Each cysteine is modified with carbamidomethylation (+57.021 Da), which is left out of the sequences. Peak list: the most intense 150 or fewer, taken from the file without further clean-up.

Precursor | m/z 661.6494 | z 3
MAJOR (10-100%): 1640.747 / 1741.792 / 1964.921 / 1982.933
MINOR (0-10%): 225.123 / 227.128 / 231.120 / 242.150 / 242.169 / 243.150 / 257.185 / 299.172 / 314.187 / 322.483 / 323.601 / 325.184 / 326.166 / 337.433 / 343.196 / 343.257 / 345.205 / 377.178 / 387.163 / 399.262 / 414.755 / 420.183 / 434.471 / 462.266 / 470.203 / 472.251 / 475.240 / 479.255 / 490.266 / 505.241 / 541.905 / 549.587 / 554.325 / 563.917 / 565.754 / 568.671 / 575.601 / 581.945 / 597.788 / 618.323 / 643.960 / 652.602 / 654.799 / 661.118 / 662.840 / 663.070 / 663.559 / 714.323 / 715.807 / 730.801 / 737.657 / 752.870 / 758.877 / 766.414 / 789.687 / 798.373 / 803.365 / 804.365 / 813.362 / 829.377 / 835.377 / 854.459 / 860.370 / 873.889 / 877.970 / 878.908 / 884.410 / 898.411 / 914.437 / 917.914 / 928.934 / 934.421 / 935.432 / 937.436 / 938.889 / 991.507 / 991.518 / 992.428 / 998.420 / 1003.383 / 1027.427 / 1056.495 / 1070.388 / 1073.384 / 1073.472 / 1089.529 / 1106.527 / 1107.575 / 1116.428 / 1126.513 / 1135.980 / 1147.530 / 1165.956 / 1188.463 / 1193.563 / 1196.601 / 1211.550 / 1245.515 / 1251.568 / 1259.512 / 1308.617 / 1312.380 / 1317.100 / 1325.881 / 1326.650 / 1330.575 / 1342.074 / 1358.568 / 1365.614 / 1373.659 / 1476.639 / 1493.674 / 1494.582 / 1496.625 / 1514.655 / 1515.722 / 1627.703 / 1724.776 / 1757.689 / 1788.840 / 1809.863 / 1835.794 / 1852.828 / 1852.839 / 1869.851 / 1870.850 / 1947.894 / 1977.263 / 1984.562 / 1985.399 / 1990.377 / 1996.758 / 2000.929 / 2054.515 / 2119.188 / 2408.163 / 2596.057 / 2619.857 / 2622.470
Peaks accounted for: 225.123 [b2-NH3], 242.150 [b2], 325.184 [b3-H2O], 326.166 [b3-NH3], 343.196 [b3], 399.262 [int(K[hydroxyisobutyryl]IA)], 472.251 [b4-H2O], 490.266 [b4], 505.241 [int(QTFQ)], 554.325 [y4], 618.323 [b5], 654.799 [y10²⁺], 813.362 [b13-H2O²⁺], 854.459 [y6], 860.370 [b8-NH3], 878.908 [b14²⁺], 914.437 [b15²⁺], 935.432 [y15²⁺], 991.507 [y7], 992.428 [b9], 1106.527 [y8], 1193.563 [y9], 1365.614 [y11], 1476.639 [y12-NH3], 1493.674 [y12], 1640.747 [y13], 1724.776 [y14-NH3], 1741.792 [y14], 1809.863 [b15-H2O], 1852.828 [y15-NH3], 1869.851 [y15], 1870.850 [y15 M+1], 1982.933 [p]
Best candidate: IQTFQGDSDHNWK[hydroxyisobutyryl]IAH (confidence 40%) / anything else (confidence 60%)
Precursor neutral mass: 1981.926 Da

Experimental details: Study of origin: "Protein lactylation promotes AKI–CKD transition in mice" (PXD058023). Derived from Mus musculus. Conditions of this sample: material: kidney. Digestion: trypsin. The data come from timsTOF Pro. Peaks come from MaxQuant's processed lists, in which most multiply charged fragments are given as 1+.